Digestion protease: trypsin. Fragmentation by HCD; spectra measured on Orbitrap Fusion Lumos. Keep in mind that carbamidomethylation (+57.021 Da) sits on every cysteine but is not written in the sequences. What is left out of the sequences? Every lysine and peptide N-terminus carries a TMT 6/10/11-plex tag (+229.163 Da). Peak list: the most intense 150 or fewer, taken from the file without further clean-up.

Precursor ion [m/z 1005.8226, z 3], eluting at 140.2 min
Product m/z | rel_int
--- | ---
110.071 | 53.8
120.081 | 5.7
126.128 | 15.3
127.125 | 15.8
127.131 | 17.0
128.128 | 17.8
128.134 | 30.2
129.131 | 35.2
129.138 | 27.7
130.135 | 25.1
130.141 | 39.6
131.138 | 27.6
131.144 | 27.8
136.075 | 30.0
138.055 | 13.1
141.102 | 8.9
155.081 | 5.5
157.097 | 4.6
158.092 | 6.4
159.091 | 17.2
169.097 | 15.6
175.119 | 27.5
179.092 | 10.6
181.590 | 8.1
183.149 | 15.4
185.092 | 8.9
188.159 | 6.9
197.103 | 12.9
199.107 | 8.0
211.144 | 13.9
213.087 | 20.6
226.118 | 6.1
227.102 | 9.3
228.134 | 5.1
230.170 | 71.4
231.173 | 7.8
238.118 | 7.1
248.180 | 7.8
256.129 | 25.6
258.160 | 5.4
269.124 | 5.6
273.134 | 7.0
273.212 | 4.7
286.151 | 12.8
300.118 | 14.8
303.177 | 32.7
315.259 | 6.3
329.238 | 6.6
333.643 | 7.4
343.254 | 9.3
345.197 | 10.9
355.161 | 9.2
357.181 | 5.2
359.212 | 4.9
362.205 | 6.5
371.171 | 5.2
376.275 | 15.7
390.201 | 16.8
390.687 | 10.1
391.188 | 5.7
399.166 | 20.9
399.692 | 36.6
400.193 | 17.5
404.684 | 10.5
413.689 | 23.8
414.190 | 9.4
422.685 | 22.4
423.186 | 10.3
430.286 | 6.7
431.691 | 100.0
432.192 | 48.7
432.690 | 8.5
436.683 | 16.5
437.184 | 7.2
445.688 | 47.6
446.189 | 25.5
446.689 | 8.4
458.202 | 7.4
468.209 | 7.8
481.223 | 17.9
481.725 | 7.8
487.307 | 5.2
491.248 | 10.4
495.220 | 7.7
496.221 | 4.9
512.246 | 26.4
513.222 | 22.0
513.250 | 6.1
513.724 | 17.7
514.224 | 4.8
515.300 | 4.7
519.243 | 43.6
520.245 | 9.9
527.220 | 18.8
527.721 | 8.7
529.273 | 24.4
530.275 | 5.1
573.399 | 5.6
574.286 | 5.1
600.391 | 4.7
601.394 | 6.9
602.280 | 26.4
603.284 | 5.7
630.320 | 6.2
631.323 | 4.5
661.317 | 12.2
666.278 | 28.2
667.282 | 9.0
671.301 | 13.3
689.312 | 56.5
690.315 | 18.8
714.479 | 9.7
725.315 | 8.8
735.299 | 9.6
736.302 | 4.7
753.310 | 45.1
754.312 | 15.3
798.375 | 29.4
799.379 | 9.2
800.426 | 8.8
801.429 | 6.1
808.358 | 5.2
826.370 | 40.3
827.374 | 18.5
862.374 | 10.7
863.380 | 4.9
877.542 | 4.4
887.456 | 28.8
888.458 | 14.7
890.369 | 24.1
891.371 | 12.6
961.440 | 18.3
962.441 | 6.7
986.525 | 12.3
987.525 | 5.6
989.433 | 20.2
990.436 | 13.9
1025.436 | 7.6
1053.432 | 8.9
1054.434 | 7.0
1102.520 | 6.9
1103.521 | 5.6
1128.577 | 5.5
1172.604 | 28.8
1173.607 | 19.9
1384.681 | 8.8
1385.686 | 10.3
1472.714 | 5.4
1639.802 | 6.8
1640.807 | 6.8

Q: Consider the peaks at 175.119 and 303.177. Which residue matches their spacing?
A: The observed gap, 128.058, agrees with the residue mass of glutamine (Q), 128.059.

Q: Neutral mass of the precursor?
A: Neutral mass: 3014.446 Da; formula: (m/z − 1.00728) × 3.

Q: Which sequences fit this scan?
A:
1. CEM(ox)SHYIPLPASPDWVSGLTPEQR (confidence 99%)

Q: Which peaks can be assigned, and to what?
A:
110.071	immonium H
126.128	reporter
127.125	reporter
127.131	reporter
128.128	reporter
128.134	reporter
129.131	reporter
129.138	reporter
130.135	reporter
130.141	reporter
131.138	reporter
131.144	reporter
136.075	immonium Y
158.092	y1-NH3
159.091	immonium W
175.119	y1
230.170	tag ion
231.173	tag ion 13C
238.118	int PAS-H2O
256.129	int PAS
286.151	y2-NH3
300.118	int SPD
303.177	y2
355.161	int PEQ
362.205	a1
390.201	b1
399.166	int PDW
436.683	b5-H2O^2
437.184	b5-H2O^2 13C
445.688	b5^2
446.189	b5^2 13C
446.689	b5^2 13C2
468.209	int PASPD
491.248	a2
512.246	y4-NH3
513.250	y4-NH3 13C
519.243	b2
520.245	b2 13C
527.220	b6^2
527.721	b6^2 13C
529.273	y4
530.275	y4 13C
602.280	b3-CH4SO
603.284	b3-CH4SO 13C
630.320	y5
631.323	y5 13C
666.278	b3
667.282	b3 13C
689.312	b4-CH4SO
690.315	b4-CH4SO 13C
725.315	a4
735.299	b4-H2O
736.302	b4-H2O 13C
753.310	b4
754.312	b4 13C
800.426	y7
801.429	y7 13C
826.370	b5-CH4SO
827.374	b5-CH4SO 13C
862.374	a5
863.380	a5 13C
887.456	y8
888.458	y8 13C
890.369	b5
891.371	b5 13C
986.525	y9
987.525	y9 13C
989.433	b6-CH4SO
990.436	b6-CH4SO 13C
1025.436	a6
1053.432	b6
1054.434	b6 13C
1102.520	b7-CH4SO
1103.521	b7-CH4SO 13C
1172.604	y10
1173.607	y10 13C
1384.681	y12
1385.686	y12 13C
1639.802	y15
1640.807	y15 13C